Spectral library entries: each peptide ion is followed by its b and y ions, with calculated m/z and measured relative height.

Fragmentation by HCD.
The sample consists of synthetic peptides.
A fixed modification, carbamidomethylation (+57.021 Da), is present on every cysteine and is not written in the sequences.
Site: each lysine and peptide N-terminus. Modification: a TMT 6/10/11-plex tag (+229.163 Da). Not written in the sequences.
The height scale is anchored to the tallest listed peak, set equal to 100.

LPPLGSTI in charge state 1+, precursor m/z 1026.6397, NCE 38
[233.150, 5] [y2]
[343.254, 71] [b1]
[377.203, 1] [y4]
[440.307, 15] [b2]
[490.287, 3] [y5]
[587.340, 31] [y6]
[650.444, 3] [b4]
[684.393, 100] [y7]
[707.465, 2] [b5]
[794.497, 1] [b6]

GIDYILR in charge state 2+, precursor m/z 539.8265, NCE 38
[175.119, 100] [y1]
[287.192, 10] [b1]
[288.203, 7] [y2]
[400.276, 7] [b2]
[401.287, 3] [y3]
[515.303, 84] [b3]
[564.350, 56] [y4]
[678.366, 47] [b4]
[679.377, 14] [y5]
[791.450, 25] [b5]
[792.461, 9] [y6]
[904.534, 8] [b6]

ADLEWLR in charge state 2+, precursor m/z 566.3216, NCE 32
[175.119, 74] [y1]
[288.203, 5] [y2]
[301.207, 9] [b1]
[416.234, 61] [b2]
[474.282, 44] [y3]
[529.318, 14] [b3]
[603.325, 4] [y4]
[658.361, 100] [b4]
[716.409, 59] [y5]
[831.436, 12] [y6]
[844.440, 66] [b5]
[957.524, 30] [b6]

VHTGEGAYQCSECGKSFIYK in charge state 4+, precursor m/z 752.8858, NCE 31
[376.276, 3] [y1]
[377.208, 1] [b5++]
[405.719, 5] [b6++]
[441.238, 8] [b7++]
[466.298, 1] [b2]
[522.769, 3] [b8++]
[539.339, 4] [y2]
[586.799, 3] [b9++]
[650.905, 2] [y7++]
[652.423, 2] [y3]
[730.920, 4] [y8++]
[753.409, 100] [b5]
[795.442, 2] [y9++]
[810.431, 1] [b6]
[838.958, 6] [y10++]
[881.468, 4] [b7]
[886.524, 2] [y5]
[918.973, 9] [y11++]
[983.002, 4] [y12++]
[1044.531, 3] [b8]
[1064.534, 2] [y13++]
[1172.590, 1] [b9]

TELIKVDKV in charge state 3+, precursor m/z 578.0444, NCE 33
[331.218, 10] [b1]
[460.260, 13] [b2]
[475.344, 62] [y2]
[522.347, 12] [b5++]
[523.852, 8] [y5++]
[571.881, 14] [b6++]
[573.345, 10] [b3]
[580.394, 10] [y6++]
[590.371, 9] [y3]
[629.395, 100] [b7++]
[636.936, 19] [y7++]
[686.429, 9] [b4]
[689.440, 7] [y4]
[701.458, 11] [y8++]